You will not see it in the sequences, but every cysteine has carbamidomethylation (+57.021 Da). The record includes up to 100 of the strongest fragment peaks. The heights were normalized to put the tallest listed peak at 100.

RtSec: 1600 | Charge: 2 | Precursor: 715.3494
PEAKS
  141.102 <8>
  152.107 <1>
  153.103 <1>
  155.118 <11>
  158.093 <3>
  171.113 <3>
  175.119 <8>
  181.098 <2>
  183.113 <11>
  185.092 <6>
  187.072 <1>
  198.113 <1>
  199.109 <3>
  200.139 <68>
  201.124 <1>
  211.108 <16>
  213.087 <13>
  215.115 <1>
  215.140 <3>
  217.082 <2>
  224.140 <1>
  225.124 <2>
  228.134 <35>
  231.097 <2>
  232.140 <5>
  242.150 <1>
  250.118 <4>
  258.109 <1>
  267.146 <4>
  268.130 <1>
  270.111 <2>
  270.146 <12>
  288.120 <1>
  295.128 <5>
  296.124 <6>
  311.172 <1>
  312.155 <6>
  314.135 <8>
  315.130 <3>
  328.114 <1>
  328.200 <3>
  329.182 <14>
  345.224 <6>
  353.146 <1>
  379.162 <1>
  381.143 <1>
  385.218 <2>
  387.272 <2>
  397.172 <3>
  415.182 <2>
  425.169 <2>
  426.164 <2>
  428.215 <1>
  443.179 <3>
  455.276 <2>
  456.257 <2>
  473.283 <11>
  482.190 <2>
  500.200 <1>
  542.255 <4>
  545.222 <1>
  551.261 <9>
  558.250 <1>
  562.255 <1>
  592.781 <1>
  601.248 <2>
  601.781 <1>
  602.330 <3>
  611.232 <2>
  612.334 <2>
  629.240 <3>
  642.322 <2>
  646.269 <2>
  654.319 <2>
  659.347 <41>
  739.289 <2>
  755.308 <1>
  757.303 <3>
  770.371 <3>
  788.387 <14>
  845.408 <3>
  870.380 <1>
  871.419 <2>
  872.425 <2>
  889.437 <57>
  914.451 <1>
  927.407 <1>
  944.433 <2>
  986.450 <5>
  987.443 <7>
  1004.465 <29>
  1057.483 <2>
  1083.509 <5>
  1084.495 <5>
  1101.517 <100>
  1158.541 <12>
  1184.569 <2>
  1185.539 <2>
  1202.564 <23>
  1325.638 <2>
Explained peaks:
- y1, 175.119
- y2, 232.140
- y3, 345.224
- y4, 473.283
- y5, 602.330
- y6, 659.347
- y7, 788.387
- y8, 889.437
- y9, 1004.465
- y10, 1101.517
- y10^2, 551.261
- y11, 1202.564
- y11^2, 601.781
- b2, 228.134
- b3, 329.182
- y1-NH3, 158.093
- y2-NH3, 215.115
- y3-NH3, 328.200
- y4-NH3, 456.257
- y8-H2O, 871.419
- y9-H2O, 986.450
- y9-NH3, 987.443
- y10-H2O, 1083.509
- y10-NH3, 1084.495
- y10-H2O^2, 542.255
- y11-NH3, 1185.539
- y11-H2O^2, 592.781
- b2-NH3, 211.108
- b3-H2O, 311.172
- b3-NH3, 312.155
- a2, 200.139
- internal-LG, 171.113
- internal-TP-H2O, 181.098
- internal-PD-CO, 185.092
- internal-EG, 187.072
- internal-TP, 199.109
- internal-PD, 213.087
- internal-IT, 215.140
- internal-DT, 217.082
- internal-TE, 231.097
- internal-QL, 242.150
- internal-EQ, 258.109
- internal-TEG-H2O, 270.111
- internal-TEG, 288.120
- internal-TPD-H2O, 296.124
- internal-TPD, 314.135
- internal-GEQ, 315.130
- internal-TPDT, 415.182
- internal-GEQL, 428.215
- internal-PDTE, 443.179
- internal-PDTEG, 500.200
- internal-PDTEGE, 629.240
Ranking:
1. NITPDTEGEQLGR 99%
Molecular formula: C58H96N18O24; Monoisotopic mass: 1428.6845 Da; Error: -0.2 ppm; Intensity explained: 80%; Bond coverage: 11 of 12; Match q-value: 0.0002; Protein match: Heat shock protein 90 (MMYC01_207924, A0A175VT02); Position in protein: 156-168; Termini: one end was not made by the enzyme; Residues whose order the peaks leave open: N1-I2

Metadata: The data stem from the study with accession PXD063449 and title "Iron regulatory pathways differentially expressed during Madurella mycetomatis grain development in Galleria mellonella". Origin (species): Madurella mycetomatis. The sample: strain: MM55; material: mycelia; treatment: iron limitation; time: 7 days; medium: iron-deplete yeast nitrogen base with glucose and glutamine, pH 6.5; extract: SDS lysate, FASP tryptic digest. Digestion was done with trypsin. MS instrument: Q Exactive | fragmentation: HCD.